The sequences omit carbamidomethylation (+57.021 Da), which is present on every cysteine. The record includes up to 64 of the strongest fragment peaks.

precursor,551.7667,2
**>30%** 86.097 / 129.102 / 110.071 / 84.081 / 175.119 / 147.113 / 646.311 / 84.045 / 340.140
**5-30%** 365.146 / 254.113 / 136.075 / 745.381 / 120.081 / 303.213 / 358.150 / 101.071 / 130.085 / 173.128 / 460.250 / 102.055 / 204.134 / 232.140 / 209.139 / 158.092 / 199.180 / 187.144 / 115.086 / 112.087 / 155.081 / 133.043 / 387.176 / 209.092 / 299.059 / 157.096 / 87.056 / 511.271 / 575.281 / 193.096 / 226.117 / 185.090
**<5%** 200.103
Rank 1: GYHVADVEGR - 99%
Chemical formula: C47H71N15O16; Mass error: -1.3 ppm; Matched intensity: 38%; Cleavages seen: 6 of 9; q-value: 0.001; Precursor neutral mass: 1101.519 Da; Residues whose order the peaks leave open: G1-H3, V7-E8
Marked peaks:
- y1 +R, 175.119
- y2 +G, 232.140
- y4 +VE, 460.250
- y5 +D, 575.281
- y6 +A, 646.311
- y7 +V, 745.381
- b3 +GYH, 358.150
- y1-NH3, 158.092
- b3-H2O, 340.140
- a2, 193.096
- Imm-E-H2O, 84.045
- Imm-E, 102.055
- Imm-H, 110.071
- Imm-R-NH3, 112.087
- Imm-Y, 136.075

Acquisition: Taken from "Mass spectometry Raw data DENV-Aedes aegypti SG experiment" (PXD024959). Organisms in this study: Aedes aegypti and Dengue virus. DENV2 virions grown in C6/36 cells, sucrose-gradient purified, incubated 1 h at 30 °C with or without salivary gland extract, re-purified, heat inactivated, precipitated, trypsin digested; LC-MS/MS on Orbitrap; Mascot/Scaffold search. Proteolytic enzyme: trypsin.